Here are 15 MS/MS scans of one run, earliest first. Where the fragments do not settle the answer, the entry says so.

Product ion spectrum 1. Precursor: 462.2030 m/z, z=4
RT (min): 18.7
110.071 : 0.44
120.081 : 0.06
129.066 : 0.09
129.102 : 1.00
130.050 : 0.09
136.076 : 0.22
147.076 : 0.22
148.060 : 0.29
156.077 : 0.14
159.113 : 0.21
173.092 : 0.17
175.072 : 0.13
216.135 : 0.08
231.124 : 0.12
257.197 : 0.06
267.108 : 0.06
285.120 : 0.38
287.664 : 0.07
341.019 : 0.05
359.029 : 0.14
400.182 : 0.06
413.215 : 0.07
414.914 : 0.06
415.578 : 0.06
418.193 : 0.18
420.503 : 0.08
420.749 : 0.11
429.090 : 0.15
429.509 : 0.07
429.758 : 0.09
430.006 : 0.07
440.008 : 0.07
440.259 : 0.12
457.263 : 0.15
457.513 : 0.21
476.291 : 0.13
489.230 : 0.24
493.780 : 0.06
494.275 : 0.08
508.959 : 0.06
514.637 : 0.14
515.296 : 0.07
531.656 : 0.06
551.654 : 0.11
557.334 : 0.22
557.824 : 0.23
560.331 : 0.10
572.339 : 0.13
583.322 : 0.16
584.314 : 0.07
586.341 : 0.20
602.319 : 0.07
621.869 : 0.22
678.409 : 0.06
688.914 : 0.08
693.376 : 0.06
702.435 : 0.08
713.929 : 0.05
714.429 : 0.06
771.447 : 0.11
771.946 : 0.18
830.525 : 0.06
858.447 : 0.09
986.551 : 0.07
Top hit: unidentified
Several fragments fit a peptide of similar m/z: SSKDAIKKKFQGIKHE/4 at m/z 461.77, with y1+ 148.060, b2+ 175.072, y2+ 285.120, y3+ 413.215, b4+ 418.193, b5+ 489.230, y5+ 583.322, b6+ 602.319, y7+ 858.447

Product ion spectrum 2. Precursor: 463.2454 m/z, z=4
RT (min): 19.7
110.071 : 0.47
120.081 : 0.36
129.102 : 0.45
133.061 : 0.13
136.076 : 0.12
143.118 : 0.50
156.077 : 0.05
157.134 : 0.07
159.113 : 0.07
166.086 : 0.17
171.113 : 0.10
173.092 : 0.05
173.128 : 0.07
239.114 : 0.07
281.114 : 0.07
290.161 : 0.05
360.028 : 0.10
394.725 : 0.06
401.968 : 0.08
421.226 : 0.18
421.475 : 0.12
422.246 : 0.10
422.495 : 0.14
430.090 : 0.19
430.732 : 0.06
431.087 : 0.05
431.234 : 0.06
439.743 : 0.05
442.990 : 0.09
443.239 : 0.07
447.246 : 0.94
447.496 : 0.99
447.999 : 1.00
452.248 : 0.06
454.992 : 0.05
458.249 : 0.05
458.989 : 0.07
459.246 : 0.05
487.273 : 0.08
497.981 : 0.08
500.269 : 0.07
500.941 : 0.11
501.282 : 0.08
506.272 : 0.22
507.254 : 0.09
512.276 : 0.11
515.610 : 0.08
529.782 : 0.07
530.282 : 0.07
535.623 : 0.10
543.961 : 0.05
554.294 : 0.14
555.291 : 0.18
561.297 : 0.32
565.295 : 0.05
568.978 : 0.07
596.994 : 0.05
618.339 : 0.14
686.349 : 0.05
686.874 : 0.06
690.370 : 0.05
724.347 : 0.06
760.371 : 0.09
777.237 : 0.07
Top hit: none found

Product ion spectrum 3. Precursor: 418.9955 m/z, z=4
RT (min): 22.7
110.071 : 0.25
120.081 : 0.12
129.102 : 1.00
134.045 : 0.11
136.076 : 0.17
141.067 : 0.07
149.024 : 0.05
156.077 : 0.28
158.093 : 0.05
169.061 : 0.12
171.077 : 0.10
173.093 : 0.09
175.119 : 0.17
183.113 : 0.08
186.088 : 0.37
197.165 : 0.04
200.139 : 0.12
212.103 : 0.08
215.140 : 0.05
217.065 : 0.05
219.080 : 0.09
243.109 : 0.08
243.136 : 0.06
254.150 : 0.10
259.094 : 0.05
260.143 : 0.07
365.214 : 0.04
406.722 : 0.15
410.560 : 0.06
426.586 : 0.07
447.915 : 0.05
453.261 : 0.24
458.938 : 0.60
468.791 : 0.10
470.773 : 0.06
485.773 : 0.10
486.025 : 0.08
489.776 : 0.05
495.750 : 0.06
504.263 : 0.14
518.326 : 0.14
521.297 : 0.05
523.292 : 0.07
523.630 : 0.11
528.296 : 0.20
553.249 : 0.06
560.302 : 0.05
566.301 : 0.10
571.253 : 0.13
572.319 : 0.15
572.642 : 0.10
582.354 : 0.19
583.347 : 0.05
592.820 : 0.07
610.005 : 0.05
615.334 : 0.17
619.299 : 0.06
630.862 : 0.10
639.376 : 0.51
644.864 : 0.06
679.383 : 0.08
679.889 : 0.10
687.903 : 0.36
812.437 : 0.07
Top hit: ANLPNQVYRKSVKR, probability 0.99
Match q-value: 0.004
Protein: Septin-7 (SEPTIN7, Q16181)
Order not shown by the fragments: A1-N2, Y8-K13
Fragment assignments:
- imm Y, 136.076
- a2+, 158.093
- b2-NH3+, 169.061
- y1+, 175.119
- b2+, 186.088
- y10+++, 426.586
- y11+++, 458.938
- y7++, 468.791
- y8++, 518.326
- y9++, 582.354
- y10-NH3++, 630.862
- y10++, 639.376
- y11-NH3++, 679.383
- y11-NH3++ iso1, 679.889
- y11++, 687.903

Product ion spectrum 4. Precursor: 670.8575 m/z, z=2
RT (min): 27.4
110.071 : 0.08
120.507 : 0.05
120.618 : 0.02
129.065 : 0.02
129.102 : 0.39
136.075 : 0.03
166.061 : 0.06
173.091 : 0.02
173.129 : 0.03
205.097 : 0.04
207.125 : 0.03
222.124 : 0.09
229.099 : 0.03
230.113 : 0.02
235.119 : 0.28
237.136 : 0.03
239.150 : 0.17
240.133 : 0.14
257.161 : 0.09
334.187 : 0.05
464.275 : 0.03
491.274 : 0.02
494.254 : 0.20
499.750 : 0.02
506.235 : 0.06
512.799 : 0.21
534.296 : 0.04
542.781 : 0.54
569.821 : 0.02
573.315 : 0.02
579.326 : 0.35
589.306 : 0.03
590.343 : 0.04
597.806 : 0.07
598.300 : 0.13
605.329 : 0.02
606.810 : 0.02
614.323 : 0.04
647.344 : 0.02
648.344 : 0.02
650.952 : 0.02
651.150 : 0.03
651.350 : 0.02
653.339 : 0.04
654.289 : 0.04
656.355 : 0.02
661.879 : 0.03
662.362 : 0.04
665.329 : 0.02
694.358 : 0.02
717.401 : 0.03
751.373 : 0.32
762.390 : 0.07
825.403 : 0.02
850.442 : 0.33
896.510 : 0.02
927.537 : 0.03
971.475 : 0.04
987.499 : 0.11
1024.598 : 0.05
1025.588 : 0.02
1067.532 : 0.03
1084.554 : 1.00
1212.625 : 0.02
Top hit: KQPHVGDYRQL, probability 0.90
Order not shown by the fragments: Y8-L11
Fragment assignments:
- imm H, 110.071
- imm Y, 136.075
- PH-CO internal, 207.125
- PH internal, 235.119
- HV internal, 237.136
- b2-H2O+, 239.150
- b2-NH3+, 240.133
- b2+, 257.161
- PHV internal, 334.187
- b4+, 491.274
- y8++, 494.254
- PHVGD internal, 506.235
- y9++, 542.781
- b5-NH3+, 573.315
- y4+, 579.326
- b5+, 590.343
- y10-H2O++, 597.806
- y10-NH3++, 598.300
- y10++, 606.810
- y5+, 694.358
- y6+, 751.373
- b7+, 762.390
- y7+, 850.442
- y8+, 987.499
- y9-NH3+, 1067.532
- y9+, 1084.554

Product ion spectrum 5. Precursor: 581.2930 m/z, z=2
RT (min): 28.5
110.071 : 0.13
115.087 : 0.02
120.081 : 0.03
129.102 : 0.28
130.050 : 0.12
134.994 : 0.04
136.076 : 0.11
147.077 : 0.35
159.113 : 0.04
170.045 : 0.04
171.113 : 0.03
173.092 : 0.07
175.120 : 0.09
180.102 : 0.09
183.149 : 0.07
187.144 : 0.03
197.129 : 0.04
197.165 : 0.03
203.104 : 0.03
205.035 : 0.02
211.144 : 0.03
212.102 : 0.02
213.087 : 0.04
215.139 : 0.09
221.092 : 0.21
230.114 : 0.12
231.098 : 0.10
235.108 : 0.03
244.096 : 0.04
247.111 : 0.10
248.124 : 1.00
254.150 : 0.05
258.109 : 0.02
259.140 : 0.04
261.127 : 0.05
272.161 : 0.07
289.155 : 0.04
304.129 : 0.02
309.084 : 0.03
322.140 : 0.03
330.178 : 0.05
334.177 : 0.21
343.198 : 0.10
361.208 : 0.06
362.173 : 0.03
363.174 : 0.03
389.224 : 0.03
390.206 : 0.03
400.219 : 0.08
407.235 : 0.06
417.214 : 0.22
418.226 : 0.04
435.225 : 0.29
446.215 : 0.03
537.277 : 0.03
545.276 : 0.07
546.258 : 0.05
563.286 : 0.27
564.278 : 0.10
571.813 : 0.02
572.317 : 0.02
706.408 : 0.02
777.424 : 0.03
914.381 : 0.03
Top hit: none found

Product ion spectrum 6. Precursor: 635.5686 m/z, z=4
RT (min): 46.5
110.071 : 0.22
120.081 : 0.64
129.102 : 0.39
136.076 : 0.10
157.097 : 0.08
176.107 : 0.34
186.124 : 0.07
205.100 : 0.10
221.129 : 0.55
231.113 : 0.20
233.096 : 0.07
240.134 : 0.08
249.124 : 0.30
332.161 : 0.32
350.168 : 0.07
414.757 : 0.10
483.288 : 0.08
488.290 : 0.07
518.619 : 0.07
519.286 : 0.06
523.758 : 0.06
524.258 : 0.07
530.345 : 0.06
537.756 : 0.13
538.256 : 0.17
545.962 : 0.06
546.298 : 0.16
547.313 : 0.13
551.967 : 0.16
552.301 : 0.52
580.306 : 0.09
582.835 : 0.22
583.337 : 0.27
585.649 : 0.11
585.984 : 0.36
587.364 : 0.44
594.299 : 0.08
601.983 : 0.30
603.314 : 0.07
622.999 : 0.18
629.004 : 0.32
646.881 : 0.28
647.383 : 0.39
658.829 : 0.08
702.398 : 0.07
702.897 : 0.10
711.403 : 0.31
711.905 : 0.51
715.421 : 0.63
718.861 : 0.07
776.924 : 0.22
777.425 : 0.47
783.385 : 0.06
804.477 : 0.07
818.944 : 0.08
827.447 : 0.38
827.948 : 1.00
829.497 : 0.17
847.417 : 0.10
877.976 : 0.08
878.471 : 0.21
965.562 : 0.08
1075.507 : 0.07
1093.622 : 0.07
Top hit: VFRGRMSMKEVDEQMLNVQNK, probability 0.70; anything else, probability 0.30
Fragment assignments:
- imm F, 120.081
- y1-H2O+, 129.102
- y4+, 488.290
- b10-NH3++, 603.314
- y6+, 715.421
- b12++, 718.861
- b13++, 783.385
- b14++, 847.417

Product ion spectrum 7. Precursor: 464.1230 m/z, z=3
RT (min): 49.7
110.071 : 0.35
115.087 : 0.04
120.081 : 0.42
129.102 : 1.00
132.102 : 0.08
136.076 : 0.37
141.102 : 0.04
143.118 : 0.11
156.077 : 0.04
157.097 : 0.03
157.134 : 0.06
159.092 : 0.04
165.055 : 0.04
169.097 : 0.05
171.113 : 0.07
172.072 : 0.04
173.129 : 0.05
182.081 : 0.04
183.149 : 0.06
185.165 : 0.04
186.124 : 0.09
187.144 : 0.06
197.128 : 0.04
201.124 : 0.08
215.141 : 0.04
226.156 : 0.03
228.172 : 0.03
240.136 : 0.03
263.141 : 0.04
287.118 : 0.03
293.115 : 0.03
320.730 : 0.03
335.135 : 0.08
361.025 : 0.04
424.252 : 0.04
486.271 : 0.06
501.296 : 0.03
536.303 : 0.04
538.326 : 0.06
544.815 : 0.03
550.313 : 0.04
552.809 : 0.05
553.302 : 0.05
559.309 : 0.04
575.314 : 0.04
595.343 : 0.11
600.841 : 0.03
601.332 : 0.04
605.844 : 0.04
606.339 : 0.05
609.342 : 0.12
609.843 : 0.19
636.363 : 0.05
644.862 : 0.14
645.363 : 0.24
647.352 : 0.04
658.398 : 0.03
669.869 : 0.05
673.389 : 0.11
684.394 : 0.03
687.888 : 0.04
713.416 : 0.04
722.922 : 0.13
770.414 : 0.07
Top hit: no peptide assigned

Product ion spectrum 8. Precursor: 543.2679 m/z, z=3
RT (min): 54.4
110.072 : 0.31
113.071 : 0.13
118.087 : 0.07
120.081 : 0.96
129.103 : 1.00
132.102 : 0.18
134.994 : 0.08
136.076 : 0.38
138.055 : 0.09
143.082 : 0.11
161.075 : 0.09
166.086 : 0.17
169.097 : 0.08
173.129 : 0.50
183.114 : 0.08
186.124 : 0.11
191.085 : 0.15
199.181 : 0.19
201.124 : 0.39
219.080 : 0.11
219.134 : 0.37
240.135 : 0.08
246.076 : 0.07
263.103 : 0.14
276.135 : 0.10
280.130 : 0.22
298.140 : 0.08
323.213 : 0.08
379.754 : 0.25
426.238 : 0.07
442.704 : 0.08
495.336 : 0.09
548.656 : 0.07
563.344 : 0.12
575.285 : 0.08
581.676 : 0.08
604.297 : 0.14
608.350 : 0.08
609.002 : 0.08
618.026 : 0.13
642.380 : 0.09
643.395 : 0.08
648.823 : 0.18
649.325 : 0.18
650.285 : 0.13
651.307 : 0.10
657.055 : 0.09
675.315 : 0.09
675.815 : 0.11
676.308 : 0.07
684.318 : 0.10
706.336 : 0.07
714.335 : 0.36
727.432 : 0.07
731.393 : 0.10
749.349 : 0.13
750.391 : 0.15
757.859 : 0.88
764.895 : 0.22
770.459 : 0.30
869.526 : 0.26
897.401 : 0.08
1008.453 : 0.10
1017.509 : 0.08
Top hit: ISMFDRENKAGVNF, probability 0.90
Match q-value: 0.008
Protein: Programmed cell death protein 6 (PDCD6, O75340)
Order not shown by the fragments: D5-V12
Fragment assignments:
- imm F, 120.081
- y1+, 166.086
- a2+, 173.129
- b2-H2O+, 183.114
- b2+, 201.124
- y2-NH3+, 263.103
- y2+, 280.130
- y10++, 575.285
- y11++, 648.823
- y11++ iso1, 649.325
- y12++, 714.335
- y13-NH3++, 749.349
- y13++, 757.859
- y9-NH3+, 1017.509

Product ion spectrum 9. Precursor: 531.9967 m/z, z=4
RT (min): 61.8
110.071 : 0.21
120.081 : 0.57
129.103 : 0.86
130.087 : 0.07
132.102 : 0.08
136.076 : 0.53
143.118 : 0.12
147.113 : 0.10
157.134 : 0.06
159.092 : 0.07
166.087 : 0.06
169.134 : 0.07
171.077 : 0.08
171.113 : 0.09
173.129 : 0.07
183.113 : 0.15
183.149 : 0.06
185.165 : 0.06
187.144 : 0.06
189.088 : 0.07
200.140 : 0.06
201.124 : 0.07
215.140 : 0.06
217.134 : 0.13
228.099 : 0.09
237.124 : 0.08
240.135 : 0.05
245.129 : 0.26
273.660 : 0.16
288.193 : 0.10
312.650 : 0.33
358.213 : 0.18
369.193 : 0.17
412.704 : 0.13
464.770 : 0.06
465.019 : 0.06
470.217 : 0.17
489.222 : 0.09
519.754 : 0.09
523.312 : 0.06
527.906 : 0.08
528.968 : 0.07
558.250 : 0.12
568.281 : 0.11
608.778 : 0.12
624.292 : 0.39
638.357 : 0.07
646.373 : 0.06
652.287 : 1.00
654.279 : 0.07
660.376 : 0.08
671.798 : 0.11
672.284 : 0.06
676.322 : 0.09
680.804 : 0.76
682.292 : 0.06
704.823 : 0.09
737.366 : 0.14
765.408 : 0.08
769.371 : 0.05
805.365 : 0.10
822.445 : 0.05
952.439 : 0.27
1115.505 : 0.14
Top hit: no reliable match

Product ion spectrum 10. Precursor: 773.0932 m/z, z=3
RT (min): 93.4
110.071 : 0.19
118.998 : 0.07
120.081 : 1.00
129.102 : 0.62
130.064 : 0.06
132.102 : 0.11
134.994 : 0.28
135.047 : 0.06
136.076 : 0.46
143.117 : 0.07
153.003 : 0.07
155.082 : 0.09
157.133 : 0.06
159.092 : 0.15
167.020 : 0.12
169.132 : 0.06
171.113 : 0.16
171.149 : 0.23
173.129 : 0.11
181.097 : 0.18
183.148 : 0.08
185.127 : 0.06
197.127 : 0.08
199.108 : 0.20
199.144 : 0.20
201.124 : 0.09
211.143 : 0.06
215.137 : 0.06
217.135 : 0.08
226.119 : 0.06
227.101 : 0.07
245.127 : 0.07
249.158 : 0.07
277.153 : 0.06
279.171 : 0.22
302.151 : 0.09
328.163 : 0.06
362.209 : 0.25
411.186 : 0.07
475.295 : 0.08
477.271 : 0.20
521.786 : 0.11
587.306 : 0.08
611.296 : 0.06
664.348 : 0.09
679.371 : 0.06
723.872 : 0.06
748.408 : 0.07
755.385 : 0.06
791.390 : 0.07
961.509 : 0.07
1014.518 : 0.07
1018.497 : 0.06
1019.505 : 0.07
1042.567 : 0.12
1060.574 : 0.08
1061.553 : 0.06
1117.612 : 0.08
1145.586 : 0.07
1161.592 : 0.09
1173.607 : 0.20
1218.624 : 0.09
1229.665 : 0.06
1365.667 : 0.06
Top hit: no confident match

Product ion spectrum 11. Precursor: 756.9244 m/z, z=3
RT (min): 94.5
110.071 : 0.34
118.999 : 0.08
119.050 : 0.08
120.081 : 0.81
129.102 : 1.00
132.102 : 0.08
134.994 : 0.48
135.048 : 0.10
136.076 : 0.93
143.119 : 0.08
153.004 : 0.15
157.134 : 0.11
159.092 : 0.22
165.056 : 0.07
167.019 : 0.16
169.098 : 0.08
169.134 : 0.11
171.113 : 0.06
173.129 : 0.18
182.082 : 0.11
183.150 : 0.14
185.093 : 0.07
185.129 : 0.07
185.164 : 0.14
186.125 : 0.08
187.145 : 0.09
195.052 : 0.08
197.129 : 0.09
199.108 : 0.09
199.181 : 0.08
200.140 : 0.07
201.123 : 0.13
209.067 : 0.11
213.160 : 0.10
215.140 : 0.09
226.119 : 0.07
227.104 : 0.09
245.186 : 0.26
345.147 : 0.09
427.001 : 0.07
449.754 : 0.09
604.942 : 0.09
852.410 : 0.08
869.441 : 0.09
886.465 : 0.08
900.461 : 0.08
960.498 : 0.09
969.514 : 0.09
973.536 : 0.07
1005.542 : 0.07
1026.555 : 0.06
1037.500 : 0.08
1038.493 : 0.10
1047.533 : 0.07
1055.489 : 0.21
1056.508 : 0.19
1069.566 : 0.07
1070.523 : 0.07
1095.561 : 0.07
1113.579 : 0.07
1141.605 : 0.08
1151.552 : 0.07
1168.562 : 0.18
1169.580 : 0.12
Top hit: not identified

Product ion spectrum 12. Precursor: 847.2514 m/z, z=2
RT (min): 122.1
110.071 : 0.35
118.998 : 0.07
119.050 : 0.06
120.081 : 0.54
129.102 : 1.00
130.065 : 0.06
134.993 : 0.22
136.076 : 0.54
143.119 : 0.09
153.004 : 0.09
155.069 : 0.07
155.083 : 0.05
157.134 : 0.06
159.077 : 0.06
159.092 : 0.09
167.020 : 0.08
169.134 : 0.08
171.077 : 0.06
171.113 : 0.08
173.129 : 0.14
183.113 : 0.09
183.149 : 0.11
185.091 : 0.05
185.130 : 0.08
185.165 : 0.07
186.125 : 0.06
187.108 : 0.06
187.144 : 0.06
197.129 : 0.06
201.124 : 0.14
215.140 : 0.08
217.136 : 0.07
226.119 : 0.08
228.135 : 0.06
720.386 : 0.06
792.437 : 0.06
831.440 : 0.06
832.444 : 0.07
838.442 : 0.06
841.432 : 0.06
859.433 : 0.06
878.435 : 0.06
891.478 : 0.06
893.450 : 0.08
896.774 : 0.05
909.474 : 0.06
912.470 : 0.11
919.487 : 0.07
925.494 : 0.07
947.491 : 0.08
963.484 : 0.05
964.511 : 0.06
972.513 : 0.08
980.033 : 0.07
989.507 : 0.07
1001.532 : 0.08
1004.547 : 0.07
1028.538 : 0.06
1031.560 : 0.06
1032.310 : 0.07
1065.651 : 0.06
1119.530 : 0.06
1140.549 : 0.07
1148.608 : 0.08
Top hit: not identified

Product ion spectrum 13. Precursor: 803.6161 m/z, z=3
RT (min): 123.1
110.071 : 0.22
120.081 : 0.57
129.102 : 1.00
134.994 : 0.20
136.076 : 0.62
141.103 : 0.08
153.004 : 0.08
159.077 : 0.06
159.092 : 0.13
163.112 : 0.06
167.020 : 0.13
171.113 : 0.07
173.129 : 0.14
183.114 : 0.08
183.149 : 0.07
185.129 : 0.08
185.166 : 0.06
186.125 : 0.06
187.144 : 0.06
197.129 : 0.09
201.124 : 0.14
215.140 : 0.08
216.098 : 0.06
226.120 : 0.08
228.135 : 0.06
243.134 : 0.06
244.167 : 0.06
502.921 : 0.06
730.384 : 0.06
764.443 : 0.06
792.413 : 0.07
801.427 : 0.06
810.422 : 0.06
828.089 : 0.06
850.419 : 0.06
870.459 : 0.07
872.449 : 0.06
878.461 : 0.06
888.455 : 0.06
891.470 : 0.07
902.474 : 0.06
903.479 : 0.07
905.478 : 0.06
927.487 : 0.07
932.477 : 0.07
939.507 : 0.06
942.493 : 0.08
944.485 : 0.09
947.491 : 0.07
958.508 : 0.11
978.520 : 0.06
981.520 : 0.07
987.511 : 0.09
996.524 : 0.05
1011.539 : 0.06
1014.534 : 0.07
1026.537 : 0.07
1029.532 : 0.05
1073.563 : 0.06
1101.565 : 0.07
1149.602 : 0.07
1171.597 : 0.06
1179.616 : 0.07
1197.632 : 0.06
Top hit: no confident match

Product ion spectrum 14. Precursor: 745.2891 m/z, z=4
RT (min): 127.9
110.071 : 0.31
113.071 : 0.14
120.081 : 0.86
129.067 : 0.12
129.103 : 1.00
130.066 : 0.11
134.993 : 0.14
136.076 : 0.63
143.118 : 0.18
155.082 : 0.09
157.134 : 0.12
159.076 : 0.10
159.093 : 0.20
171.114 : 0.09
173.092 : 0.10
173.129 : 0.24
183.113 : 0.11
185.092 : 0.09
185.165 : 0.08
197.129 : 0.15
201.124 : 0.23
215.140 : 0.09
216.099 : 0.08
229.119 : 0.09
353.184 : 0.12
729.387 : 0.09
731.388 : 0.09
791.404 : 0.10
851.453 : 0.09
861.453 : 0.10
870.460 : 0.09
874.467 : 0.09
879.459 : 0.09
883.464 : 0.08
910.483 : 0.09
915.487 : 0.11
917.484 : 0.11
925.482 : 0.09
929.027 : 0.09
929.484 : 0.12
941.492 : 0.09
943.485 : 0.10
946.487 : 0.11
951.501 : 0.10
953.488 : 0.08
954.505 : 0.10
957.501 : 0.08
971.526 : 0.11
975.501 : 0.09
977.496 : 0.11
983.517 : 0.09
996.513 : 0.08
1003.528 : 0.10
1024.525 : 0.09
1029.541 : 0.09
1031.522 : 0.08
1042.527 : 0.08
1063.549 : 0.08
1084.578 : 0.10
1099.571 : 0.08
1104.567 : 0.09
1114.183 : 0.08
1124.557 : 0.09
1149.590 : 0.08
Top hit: unidentified

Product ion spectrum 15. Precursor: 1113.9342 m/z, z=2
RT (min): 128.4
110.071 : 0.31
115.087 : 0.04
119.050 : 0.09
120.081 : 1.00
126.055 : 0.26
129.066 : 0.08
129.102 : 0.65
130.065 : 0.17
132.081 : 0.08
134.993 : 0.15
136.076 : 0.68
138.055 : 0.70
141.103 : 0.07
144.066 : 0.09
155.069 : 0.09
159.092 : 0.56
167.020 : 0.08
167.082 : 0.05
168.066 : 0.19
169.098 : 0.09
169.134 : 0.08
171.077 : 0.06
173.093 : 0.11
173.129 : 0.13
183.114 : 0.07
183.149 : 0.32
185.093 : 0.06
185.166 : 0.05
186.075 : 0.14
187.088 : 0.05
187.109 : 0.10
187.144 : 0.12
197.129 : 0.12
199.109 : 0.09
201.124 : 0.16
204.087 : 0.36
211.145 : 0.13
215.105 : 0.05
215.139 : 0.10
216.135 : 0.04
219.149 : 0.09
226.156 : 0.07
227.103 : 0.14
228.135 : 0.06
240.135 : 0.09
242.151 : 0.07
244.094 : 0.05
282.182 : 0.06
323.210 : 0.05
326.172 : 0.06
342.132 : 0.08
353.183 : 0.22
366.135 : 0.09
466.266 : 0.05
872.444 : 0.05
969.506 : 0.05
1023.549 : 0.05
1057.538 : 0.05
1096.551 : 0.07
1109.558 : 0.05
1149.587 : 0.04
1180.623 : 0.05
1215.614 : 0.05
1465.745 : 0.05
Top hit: unknown

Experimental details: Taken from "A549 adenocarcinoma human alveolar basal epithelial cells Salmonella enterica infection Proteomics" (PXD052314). Organisms in this study: Escherichia coli and Homo sapiens. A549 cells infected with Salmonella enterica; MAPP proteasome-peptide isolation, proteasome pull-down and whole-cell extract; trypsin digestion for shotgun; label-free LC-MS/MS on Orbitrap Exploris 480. Conditions of this sample: strain: A549; material: cells. The peptides under study were measured in the absence of a protease digestion step. Note that the data were acquired on Orbitrap Exploris 480 with HCD fragmentation.